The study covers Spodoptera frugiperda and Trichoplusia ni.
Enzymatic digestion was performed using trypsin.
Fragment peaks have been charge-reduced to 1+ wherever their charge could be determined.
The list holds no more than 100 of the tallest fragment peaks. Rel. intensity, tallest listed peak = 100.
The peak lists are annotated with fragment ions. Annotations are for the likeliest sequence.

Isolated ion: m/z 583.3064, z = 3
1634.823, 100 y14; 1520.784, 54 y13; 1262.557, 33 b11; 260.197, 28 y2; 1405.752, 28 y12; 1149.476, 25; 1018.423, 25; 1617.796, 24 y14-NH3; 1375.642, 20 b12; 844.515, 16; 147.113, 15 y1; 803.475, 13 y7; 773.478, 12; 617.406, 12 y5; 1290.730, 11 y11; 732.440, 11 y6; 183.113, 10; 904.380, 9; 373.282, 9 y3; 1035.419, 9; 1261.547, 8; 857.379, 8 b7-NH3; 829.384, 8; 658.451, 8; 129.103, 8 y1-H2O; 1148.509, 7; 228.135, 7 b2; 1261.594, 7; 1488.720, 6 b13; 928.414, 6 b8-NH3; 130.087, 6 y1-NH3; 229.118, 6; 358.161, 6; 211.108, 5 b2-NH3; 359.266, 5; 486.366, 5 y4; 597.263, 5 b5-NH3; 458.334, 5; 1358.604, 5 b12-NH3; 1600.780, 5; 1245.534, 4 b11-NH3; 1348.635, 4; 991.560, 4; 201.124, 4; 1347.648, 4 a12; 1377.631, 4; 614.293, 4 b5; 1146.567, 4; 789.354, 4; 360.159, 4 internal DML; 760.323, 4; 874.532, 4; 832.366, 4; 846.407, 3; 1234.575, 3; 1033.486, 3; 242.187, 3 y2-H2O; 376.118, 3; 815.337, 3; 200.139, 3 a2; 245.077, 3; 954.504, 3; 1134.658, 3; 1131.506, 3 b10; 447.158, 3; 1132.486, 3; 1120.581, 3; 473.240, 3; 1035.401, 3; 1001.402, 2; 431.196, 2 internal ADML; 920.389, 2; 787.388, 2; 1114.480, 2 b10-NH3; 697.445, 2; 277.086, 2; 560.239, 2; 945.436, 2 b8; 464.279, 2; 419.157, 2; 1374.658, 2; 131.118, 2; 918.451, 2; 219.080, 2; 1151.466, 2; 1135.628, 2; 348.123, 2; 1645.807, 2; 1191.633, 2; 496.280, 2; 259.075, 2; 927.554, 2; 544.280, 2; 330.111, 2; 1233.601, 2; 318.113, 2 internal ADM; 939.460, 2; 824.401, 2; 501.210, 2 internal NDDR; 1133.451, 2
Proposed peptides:
1. LNDDRPYAADMLILK, confident, 99%
Monoisotopic mass: 1746.8975 Da
Error: -0.0 ppm
Share of listed intensity explained: 61%
Backbone bonds with an ion: 12 of 14
Observed mass: 1746.897 Da